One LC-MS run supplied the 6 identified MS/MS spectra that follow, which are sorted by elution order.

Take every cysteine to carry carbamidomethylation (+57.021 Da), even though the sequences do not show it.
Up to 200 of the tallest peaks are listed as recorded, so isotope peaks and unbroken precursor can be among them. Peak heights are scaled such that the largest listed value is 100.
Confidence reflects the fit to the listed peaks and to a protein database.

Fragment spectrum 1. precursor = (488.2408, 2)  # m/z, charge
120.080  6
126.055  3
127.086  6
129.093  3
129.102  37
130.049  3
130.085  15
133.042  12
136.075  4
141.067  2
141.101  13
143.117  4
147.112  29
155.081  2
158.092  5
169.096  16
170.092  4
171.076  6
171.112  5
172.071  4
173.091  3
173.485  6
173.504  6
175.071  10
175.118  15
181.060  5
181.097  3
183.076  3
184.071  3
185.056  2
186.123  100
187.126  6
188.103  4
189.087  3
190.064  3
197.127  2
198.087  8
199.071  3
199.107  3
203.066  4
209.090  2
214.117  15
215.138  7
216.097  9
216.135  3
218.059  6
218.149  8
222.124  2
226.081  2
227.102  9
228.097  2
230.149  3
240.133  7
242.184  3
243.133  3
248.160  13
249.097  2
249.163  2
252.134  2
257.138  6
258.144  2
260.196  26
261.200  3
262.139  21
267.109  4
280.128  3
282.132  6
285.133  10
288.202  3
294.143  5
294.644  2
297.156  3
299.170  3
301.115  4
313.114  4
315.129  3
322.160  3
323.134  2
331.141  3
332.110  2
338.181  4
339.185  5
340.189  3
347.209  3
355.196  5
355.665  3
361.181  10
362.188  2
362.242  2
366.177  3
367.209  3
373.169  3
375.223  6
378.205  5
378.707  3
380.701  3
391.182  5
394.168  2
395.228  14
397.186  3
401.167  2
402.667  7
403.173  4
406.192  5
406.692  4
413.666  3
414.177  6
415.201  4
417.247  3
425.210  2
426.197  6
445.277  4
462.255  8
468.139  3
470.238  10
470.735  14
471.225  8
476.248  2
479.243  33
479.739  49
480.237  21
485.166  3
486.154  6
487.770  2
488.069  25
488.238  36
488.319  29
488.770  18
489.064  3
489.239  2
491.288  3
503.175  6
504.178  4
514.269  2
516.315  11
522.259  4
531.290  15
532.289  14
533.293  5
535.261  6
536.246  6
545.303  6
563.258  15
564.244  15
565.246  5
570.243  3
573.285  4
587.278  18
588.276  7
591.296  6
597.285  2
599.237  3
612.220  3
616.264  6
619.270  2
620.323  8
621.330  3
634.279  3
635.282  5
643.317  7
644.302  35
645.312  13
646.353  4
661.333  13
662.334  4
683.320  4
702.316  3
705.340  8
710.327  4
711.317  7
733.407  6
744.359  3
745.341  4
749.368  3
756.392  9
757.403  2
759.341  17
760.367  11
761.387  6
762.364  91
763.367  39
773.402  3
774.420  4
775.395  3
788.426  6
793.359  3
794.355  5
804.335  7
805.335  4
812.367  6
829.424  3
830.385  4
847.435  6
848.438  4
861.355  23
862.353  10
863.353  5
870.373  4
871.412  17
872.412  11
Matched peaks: y1+ 147.112, y2+ 260.196, y3+ 375.223, y4+ 462.255, y5+ 591.296, y6+ 705.340, y7+ 762.364, b2+ 214.117, y1-H2O+ 129.102, y1-NH3+ 130.085, y2-H2O+ 242.184, y5-H2O+ 573.285, y7-H2O+ 744.359, y7-NH3+ 745.341, y7-NH3++ 373.169, a2+ 186.123, precursor++ 488.238, GNE internal 301.115, ESD internal 332.110, a2+ isotope 187.126, y2+ isotope 261.200, y7+ isotope 763.367
Proposed peptide: NVGNESDIK
Confidence: near certain, 99%
Also possible: -
Cleavages seen: 7 of 8 | Protein match: 2-5A-dependent ribonuclease (Rnasel, Q05921) | Position in protein: 596-604 | Organism: Mus musculus | Measured neutral mass: 974.467 Da
Likely co-fragmented peptide: LGCGPEGER/2 at m/z 487.72, with b2+ 171.112, y1+ 175.118, b3+ 331.141, y3+ 361.181, y5+ 587.278, y6+ 644.302, y8+ 861.355

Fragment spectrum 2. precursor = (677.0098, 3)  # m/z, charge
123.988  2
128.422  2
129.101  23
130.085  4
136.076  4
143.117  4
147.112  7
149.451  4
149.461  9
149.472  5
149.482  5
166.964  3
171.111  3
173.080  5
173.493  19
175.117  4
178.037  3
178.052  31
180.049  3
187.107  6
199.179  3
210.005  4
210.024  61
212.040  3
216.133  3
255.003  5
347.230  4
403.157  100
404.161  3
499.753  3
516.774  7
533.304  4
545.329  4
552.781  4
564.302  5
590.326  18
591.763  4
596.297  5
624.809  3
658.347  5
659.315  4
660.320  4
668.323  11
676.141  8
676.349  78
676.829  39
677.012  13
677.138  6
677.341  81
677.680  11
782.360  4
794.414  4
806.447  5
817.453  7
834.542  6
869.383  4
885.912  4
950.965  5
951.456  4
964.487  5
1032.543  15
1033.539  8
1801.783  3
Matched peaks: y1+ 147.112, y3+ 347.230, y5+ 545.329, y7+ 806.447, y9+ 1032.543, y9++ 516.774, y16++ 950.965, b6+ 782.360, b7+ 869.383, y1-H2O+ 129.101, y1-NH3+ 130.085, y4-NH3++ 216.133, precursor+++ 677.012, y9+ isotope 1033.539
Proposed peptide: KCEHNLSKPEFNPTSIK
Confidence: very likely, 90%
Also possible: -
Cleavages seen: 8 of 16 | Protein match: Dynactin subunit 4 (Dctn4, Q8CBY8) | Position in protein: 286-302 | Organism: Mus musculus | Measured neutral mass: 2028.008 Da

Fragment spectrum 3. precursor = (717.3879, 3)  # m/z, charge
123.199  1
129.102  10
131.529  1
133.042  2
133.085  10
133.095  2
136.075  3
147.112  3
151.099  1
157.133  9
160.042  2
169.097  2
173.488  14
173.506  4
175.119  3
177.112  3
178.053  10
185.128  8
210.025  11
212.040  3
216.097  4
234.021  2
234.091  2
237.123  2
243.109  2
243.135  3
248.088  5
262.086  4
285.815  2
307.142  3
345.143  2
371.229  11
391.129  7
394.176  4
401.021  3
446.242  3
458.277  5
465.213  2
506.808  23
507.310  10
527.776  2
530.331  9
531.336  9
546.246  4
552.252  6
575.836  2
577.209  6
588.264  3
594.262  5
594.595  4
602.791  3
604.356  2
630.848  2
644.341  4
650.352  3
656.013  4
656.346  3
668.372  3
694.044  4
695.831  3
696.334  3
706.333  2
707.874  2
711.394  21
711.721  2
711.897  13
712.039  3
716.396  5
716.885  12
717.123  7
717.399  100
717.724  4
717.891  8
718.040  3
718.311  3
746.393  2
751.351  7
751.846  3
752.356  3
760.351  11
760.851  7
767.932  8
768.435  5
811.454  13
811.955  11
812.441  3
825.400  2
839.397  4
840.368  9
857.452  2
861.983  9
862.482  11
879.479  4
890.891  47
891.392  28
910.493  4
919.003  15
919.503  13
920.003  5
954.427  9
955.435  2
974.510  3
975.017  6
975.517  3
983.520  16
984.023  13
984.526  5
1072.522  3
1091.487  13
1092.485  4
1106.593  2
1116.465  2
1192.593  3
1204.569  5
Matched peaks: y1+ 175.119, y8++ 458.277, y9++ 506.808, y13++ 711.394, y14++ 767.932, y15++ 811.454, y16++ 861.983, y17++ 919.003, y18++ 983.520, y18+++ 656.013, b2+ 185.128, y17-NH3++ 910.493, y18-H2O++ 974.510, y18-NH3++ 975.017, a2+ 157.133, ENT internal 345.143, y9++ isotope 507.310, y18+++ isotope 656.346, y13++ isotope 711.897, y14++ isotope 768.435, y15++ isotope 811.955, y16++ isotope 862.482, y17++ isotope 919.503, y17++ 2nd isotope 920.003, y18-NH3++ isotope 975.517, y18++ isotope 984.023, y18++ 2nd isotope 984.526
Proposed peptide: ALENTSISQGHPPPVPRPPR
Confidence: very likely, 90%
Also possible: -
Cleavages seen: 9 of 19 | Protein match: Three-prime repair exonuclease 1 (Trex1, Q91XB0) | Position in protein: 43-62 | Organism: Mus musculus | Measured neutral mass: 2149.142 Da

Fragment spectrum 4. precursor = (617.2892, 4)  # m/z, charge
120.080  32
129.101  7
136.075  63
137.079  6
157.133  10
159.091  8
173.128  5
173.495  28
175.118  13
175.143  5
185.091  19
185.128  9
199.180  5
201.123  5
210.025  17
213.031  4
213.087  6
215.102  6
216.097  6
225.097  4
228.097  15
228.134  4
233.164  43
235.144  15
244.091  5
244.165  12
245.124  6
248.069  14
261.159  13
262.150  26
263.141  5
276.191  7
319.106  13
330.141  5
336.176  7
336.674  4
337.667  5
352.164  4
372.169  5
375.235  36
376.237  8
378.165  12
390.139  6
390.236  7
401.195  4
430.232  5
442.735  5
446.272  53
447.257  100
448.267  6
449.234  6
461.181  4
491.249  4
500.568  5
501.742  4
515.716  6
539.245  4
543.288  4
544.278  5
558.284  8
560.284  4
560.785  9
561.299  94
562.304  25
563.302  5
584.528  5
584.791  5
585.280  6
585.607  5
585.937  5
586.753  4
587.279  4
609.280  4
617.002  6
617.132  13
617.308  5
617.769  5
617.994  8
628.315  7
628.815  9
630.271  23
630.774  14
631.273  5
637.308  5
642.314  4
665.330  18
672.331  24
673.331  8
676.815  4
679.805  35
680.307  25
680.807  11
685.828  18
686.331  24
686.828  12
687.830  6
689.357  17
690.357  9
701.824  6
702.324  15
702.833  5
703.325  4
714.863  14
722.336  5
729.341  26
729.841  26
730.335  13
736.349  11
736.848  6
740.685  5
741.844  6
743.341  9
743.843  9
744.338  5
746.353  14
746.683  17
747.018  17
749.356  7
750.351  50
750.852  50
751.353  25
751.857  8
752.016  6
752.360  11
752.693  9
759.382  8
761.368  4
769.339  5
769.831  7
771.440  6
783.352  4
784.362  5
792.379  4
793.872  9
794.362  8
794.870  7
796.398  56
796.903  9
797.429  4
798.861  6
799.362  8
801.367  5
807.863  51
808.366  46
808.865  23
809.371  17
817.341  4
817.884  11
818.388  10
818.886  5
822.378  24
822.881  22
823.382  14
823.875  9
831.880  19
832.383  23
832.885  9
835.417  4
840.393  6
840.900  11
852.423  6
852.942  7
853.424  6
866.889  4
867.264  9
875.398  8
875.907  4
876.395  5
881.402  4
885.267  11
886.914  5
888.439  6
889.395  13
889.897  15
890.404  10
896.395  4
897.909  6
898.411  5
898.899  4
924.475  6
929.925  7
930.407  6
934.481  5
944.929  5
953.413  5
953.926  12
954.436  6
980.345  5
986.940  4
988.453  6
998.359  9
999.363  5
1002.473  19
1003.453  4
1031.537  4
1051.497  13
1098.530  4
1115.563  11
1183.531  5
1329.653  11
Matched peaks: y1+ 175.118, y2+ 262.150, y3+ 375.235, y4+ 446.272, y5+ 561.299, y6+ 689.357, y7+ 852.423, y10+ 1183.531, y19+++ 752.016, b2+ 213.087, b6+ 702.324, b11++ 642.314, b12++ 685.828, b13++ 743.341, b14++ 807.863, b15++ 889.395, y2-NH3+ 245.124, y5-H2O+ 543.288, y6-NH3+ 672.331, y6-H2O++ 336.176, b14-H2O++ 798.861, a2+ 185.091, SFH internal 372.169, imm F 120.080, imm Y 136.075, imm Y isotope 137.079, y3+ isotope 376.237, y5+ isotope 562.304, y5+ 2nd isotope 563.302, y6-NH3+ isotope 673.331, b12++ isotope 686.331, b12++ 2nd isotope 686.828, y6+ isotope 690.357, b6+ isotope 703.325, b13++ isotope 743.843, b14-H2O++ isotope 799.362, b14++ isotope 808.366, b14++ 2nd isotope 808.865, b14++ 3rd isotope 809.371, y7+ isotope 853.424, b15++ isotope 889.897, b15++ 2nd isotope 890.404
Proposed peptide: DPGERFPLSFHSDEYQDALSR
Confidence: near certain, 99%
Also possible: -
Cleavages seen: 12 of 20 | Protein match: N-acetylgalactosamine-6-sulfatase (Galns, Q571E4) | Position in protein: 445-465 | Organism: Mus musculus | Measured neutral mass: 2465.128 Da

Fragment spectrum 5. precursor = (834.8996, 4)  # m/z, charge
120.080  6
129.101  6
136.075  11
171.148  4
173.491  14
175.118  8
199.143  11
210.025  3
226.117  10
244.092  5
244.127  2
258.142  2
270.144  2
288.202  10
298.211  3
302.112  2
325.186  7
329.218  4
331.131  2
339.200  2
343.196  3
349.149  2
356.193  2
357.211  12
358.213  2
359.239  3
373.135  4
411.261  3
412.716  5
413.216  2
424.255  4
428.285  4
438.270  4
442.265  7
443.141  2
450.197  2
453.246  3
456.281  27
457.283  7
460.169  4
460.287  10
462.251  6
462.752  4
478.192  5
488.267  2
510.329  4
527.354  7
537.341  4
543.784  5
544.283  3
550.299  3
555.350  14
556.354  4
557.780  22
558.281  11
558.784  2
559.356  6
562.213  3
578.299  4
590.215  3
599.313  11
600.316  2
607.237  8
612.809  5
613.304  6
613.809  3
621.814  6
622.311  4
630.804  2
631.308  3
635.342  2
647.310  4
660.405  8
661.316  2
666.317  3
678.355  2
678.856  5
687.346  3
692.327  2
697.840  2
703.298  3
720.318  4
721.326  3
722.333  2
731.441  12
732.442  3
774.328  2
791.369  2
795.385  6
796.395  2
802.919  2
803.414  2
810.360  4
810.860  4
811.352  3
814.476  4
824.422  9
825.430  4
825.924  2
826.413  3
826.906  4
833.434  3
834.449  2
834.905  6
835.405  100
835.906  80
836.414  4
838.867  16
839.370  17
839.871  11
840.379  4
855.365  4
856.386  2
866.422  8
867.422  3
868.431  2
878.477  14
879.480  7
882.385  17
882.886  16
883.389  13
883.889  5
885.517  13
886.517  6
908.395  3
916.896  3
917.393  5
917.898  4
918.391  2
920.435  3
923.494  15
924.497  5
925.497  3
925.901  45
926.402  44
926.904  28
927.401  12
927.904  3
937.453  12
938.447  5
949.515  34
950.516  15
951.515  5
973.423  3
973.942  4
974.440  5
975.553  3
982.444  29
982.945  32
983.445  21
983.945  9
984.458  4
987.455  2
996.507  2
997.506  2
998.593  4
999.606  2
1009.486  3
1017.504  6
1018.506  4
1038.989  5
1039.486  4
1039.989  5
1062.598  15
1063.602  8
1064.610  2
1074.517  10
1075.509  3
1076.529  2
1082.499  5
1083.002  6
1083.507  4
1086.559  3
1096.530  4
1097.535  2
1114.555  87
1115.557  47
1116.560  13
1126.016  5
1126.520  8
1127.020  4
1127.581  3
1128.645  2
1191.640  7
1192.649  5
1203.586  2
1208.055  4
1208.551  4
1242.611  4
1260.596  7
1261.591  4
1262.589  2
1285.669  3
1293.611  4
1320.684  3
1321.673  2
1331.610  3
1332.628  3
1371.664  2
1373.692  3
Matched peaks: y1+ 175.118, y2+ 288.202, y5+ 635.342, y6+ 795.385, y7+ 866.422, y8+ 937.453, y9+ 1074.517, y11+ 1260.596, y12+ 1331.610, y12++ 666.317, y14++ 810.360, y15++ 838.867, y16++ 882.385, y17++ 925.901, y18++ 982.444, y20++ 1082.499, y21++ 1126.016, b6+ 599.313, b8+ 824.422, b8++ 412.716, b9+ 923.494, b9++ 462.251, b10+ 1086.559, b10++ 543.784, b12++ 630.804, b13+ 1373.692, b13++ 687.346, b20++ 1038.989, y8-NH3+ 920.435, y17-H2O++ 916.896, y17-NH3++ 917.393, y18-H2O++ 973.423, y18-NH3++ 973.942, b4-H2O+ 356.193, b5-H2O+ 453.246, b7-H2O+ 678.355, b11-H2O++ 578.299, b12-H2O+ 1242.611, b12-H2O++ 621.814, b13-NH3++ 678.856, precursor++++ 834.905, PQV internal 325.186, PQPQV internal 550.299, imm F 120.080, imm Y 136.075, b8++ isotope 413.216, b9++ isotope 462.752, b10++ isotope 544.283, b6+ isotope 600.316, b12-H2O++ isotope 622.311, b12++ isotope 631.308, y14++ isotope 810.860, b8+ isotope 825.430, y15++ isotope 839.370, y15++ 2nd isotope 839.871, y15++ 3rd isotope 840.379, y7+ isotope 867.422, y7+ 2nd isotope 868.431, y16++ isotope 882.886, y16++ 2nd isotope 883.389, y16++ 3rd isotope 883.889, y17-NH3++ isotope 917.898, b9+ isotope 924.497, b9+ 2nd isotope 925.497, y17++ isotope 926.402, y17++ 2nd isotope 926.904, y17++ 3rd isotope 927.401, y18-NH3++ isotope 974.440, y18++ isotope 982.945, y18++ 2nd isotope 983.445, y18++ 3rd isotope 983.945, b20++ isotope 1039.486, b20++ 2nd isotope 1039.989, y20++ isotope 1083.002, y20++ 2nd isotope 1083.507, y21++ isotope 1126.520, y21++ 2nd isotope 1127.020, y11+ isotope 1261.591, y11+ 2nd isotope 1262.589
Proposed peptide: SGTKPQPQVYSSLLSSGCQAGEHAACFAELR
Confidence: near certain, 99%
Also possible: -
Cleavages seen: 20 of 30 | Protein match: 2'-5'-oligoadenylate synthase 3 (Oas3, Q8VI93) | Position in protein: 608-638 | Organism: Mus musculus | Measured neutral mass: 3335.569 Da
Likely co-fragmented peptide: FSNEEIAM[Oxidation]ATVTALR/2 at m/z 834.92, with b3+ 349.149, y3+ 359.239, y4+ 460.287, b4+ 478.192, y5+ 559.356, b5+ 607.237, y6+ 660.405, b6+ 720.318, y7+ 731.441, y8+ 878.477, y9+ 949.515, y10+ 1062.598, y11+ 1191.640, y12+ 1320.684

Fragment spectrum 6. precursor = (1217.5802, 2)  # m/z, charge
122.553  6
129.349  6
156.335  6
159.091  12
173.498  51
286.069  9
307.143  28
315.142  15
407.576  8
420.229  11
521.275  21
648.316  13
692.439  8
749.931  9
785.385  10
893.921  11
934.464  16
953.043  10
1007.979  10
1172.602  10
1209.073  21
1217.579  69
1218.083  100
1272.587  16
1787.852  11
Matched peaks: y2+ 307.143, y3+ 420.229, y4+ 521.275, y8+ 934.464, y15++ 893.921, b5+ 648.316, b6+ 785.385, b10+ 1272.587, b17++ 1007.979, precursor-NH3++ 1209.073, precursor++ 1217.579, imm W 159.091, precursor++ isotope 1218.083
Proposed peptide: AYWQVHMDQLEVGNELTLCK
Confidence: very likely, 90%
Also possible: -
Cleavages seen: 7 of 19 | Measured neutral mass: 2433.146 Da

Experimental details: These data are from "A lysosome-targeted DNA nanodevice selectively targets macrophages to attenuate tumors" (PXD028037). organism=Mus musculus. Proteins were subjected to digestion with trypsin. Instrument: Orbitrap Fusion Lumos, HCD.